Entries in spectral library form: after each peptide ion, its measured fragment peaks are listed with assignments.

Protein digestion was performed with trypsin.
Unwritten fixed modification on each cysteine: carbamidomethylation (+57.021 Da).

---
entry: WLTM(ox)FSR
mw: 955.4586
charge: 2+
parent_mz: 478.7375
x: [70.066, 72.081, 74.061, 84.045, 84.081, 86.097, 87.056, 88.040, 101.071, 102.055, 110.072, 120.081, 129.066, 129.102, 130.065, 130.086, 132.081, 136.076, 141.102, 143.118, 147.113, 157.133, 159.091, 170.060, 171.113, 173.129, 175.119, 177.102, 183.113, 185.128, 185.165, 187.144, 191.118, 197.130, 199.180, 200.142, 201.123, 204.135, 215.139, 219.113, 226.119, 237.123, 244.129, 244.166, 246.127, 255.149, 258.145, 260.195, 272.176, 283.143, 357.251, 438.225, 461.220, 470.223, 502.290, 535.324, 593.302, 657.300, 684.399, 694.366, 706.388, 761.409, 770.394, 771.429]
h: [18, 23, 4, 5, 15, 100, 3, 3, 7, 5, 4, 36, 3, 32, 5, 10, 6, 17, 3, 6, 19, 23, 15, 13, 6, 5, 9, 4, 3, 9, 3, 3, 8, 3, 7, 5, 5, 3, 4, 4, 4, 4, 3, 3, 10, 14, 4, 5, 29, 4, 8, 3, 3, 5, 3, 3, 17, 18, 8, 3, 5, 4, 5, 6]
label: [null, null, "immonium T", null, null, "immonium L/I", null, null, null, null, null, "immonium F", null, null, null, null, null, null, null, null, null, null, "immonium W", null, null, null, "y1", null, null, null, null, null, null, null, null, null, null, null, null, null, null, null, null, null, null, null, null, null, "a2", null, null, null, null, "precursor-17(2+)", null, null, "y5-64", "y5", null, null, "y6-64", null, "y6", null]
Conf.: 0.90

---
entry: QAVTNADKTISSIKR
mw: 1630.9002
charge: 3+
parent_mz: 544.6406
x: [124.039, 129.102, 130.086, 136.076, 147.113, 155.081, 172.108, 173.128, 175.118, 182.092, 185.128, 186.088, 187.144, 188.037, 189.087, 200.102, 201.123, 205.064, 216.097, 217.081, 226.119, 248.160, 252.108, 254.149, 282.144, 295.684, 299.170, 335.190, 383.191, 394.218, 425.212, 445.250, 447.224, 456.234, 466.794, 503.331, 524.303, 532.632, 532.962, 534.766, 535.246, 535.761, 538.636, 559.828, 590.362, 602.322, 608.336, 616.851, 658.863, 659.356, 667.375, 682.316, 696.318, 703.446, 716.909, 730.385, 752.433, 787.430, 804.497, 810.406, 886.489, 912.440, 932.586, 949.473]
h: [10, 100, 14, 29, 33, 11, 15, 10, 31, 13, 7, 7, 13, 12, 8, 12, 10, 40, 7, 8, 8, 8, 14, 11, 9, 11, 11, 8, 8, 11, 7, 11, 12, 9, 13, 18, 9, 7, 10, 8, 8, 9, 62, 18, 64, 9, 10, 28, 12, 11, 53, 17, 8, 25, 30, 15, 14, 59, 31, 10, 11, 7, 8, 20]
label: [null, null, null, null, null, null, "a2", "int. VT-28", "y1", "b2-18", null, "int. NA", null, null, null, "b2", "int. VT", null, "int. TN", null, null, null, null, null, "b3-17", "y5(2+)", "b3", null, "b4-17", null, null, "y12(3+)", null, "b9-18(2+)", "y8(2+)", "y4", null, null, null, null, null, null, "precursor-18(3+)", "y10(2+)", "y5", null, "y11-17(2+)", "y11(2+)", "y12-17(2+)", null, "y12(2+)", "b7-18", null, "y6", "y13(2+)", null, "y14(2+)", null, "y7", "b8-18", null, "b9-17", "y8", null]
Conf.: 0.99

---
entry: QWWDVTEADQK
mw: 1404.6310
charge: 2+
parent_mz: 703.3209
x: [101.071, 120.081, 129.102, 130.065, 130.086, 136.076, 147.113, 159.092, 169.133, 170.092, 187.144, 189.087, 197.129, 199.072, 203.121, 211.144, 214.118, 215.140, 217.081, 248.160, 257.160, 258.144, 269.140, 270.122, 275.172, 286.104, 287.150, 297.135, 298.117, 302.112, 313.114, 315.145, 319.197, 331.125, 344.197, 390.198, 392.217, 461.234, 462.166, 484.199, 569.294, 576.294, 590.276, 595.805, 598.240, 599.226, 668.363, 691.326, 694.319, 765.407, 766.415, 781.448, 790.396, 847.415, 905.419, 936.510, 937.515, 944.508, 994.483, 1075.538, 1091.497, 1093.532, 1113.461, 1190.603]
h: [12, 15, 29, 12, 11, 25, 26, 55, 100, 9, 58, 21, 80, 16, 11, 21, 10, 17, 14, 13, 12, 24, 16, 17, 27, 9, 36, 21, 10, 23, 21, 14, 15, 39, 12, 14, 32, 19, 10, 11, 35, 9, 13, 44, 12, 17, 35, 66, 36, 13, 16, 46, 32, 39, 35, 11, 12, 45, 87, 12, 35, 12, 15, 27]
label: ["a1", null, "y1-18", null, "y1-17", null, "y1", "immonium W", null, null, null, null, null, null, null, null, null, null, null, null, "y2-18", "y2-17", null, null, "y2", null, "a2", "b2-18", "b2-17", null, null, "b2", null, null, null, "y3", null, "y4", null, "b3-17", null, null, "y5", null, "b4-18", "b4-17", null, "y6", "precursor-18(2+)", null, null, null, "y7", null, "y8", null, null, null, null, null, "y9", null, "b9-18", null]
Conf.: 0.99

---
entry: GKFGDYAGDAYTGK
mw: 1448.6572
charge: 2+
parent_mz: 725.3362
x: [110.072, 120.081, 129.102, 129.113, 130.086, 136.076, 141.101, 147.113, 169.097, 175.118, 186.124, 203.083, 204.135, 231.147, 233.163, 235.106, 261.156, 304.162, 305.181, 315.181, 316.163, 318.145, 320.120, 333.192, 336.152, 350.153, 351.155, 352.148, 374.235, 390.210, 436.240, 455.192, 468.246, 505.239, 539.283, 558.297, 582.219, 585.354, 654.299, 668.295, 673.283, 696.817, 707.328, 711.331, 712.323, 716.323, 739.330, 782.368, 783.355, 869.448, 911.382, 945.432, 953.463, 982.411, 1015.583, 1060.465, 1061.437, 1115.593, 1117.479, 1145.466, 1246.507, 1247.530, 1264.547, 1266.531]
h: [7, 20, 100, 4, 8, 15, 5, 15, 7, 4, 69, 6, 20, 4, 2, 2, 16, 4, 21, 15, 2, 7, 6, 19, 6, 12, 12, 4, 5, 4, 2, 2, 11, 11, 16, 5, 4, 2, 4, 5, 4, 5, 5, 20, 6, 9, 4, 19, 6, 5, 4, 20, 2, 2, 9, 9, 5, 2, 35, 5, 6, 4, 39, 2]
label: [null, "immonium F", "y1-18", null, "y1-17", "immonium Y", null, "y1", "b2-17", null, "b2", null, "y2", null, null, "int. YA", null, null, "y3", "b3-18", "b3-17", null, null, "b3", null, null, null, null, null, "b4", null, null, "y4", "b5", "y5", null, null, null, "y6", "b6", null, "y13(2+)", null, "y7", null, "precursor-18(2+)", "b7", "y8", null, null, "b9", "y9", null, null, null, "y10", null, null, "y11", null, null, "y12-17", "y12", null]
Conf.: 0.99

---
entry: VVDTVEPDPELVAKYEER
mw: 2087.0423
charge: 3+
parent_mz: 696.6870
x: [147.113, 157.133, 169.097, 171.149, 173.128, 175.119, 183.112, 199.144, 201.123, 207.113, 213.087, 217.082, 219.079, 223.107, 227.102, 229.118, 235.108, 267.115, 288.203, 298.140, 304.160, 314.170, 316.148, 358.161, 383.193, 388.200, 397.208, 415.219, 445.193, 453.212, 514.783, 552.273, 565.255, 596.269, 617.326, 639.306, 682.342, 687.863, 723.366, 746.864, 775.392, 778.883, 787.887, 788.387, 795.400, 811.384, 861.908, 886.465, 887.941, 890.421, 894.468, 895.459, 918.427, 921.427, 927.430, 931.526, 935.978, 936.491, 945.459, 1007.552, 1106.567, 1142.539, 1233.644, 1445.726]
h: [13, 10, 9, 86, 12, 35, 10, 42, 27, 54, 13, 14, 14, 12, 12, 20, 33, 9, 10, 36, 14, 13, 15, 10, 9, 12, 19, 18, 14, 14, 17, 13, 10, 16, 100, 17, 41, 13, 91, 43, 34, 42, 15, 18, 30, 33, 64, 11, 10, 17, 22, 10, 11, 35, 58, 17, 13, 16, 23, 14, 10, 9, 44, 37]
label: [null, null, null, "a2", "int. TV-28", "y1", "int. TV-18", "b2", "int. TV", null, "int. PD", "int. DT", null, null, "int. EP", "int. VE", null, null, null, "int. VDT-18", "y2", "b3", "int. VDT", null, null, null, "b4-18", "b4", "int. DTVE", null, null, null, null, "y4", "y10(2+)", null, null, null, "y12(2+)", null, null, "y13-18(2+)", "y13(2+)", "y13(2+) M+1", "y6", null, null, null, "y15(2+)", null, "y7", null, null, null, null, null, null, null, "y16(2+)", "y8", null, null, "y10", "y12"]
Conf.: 0.99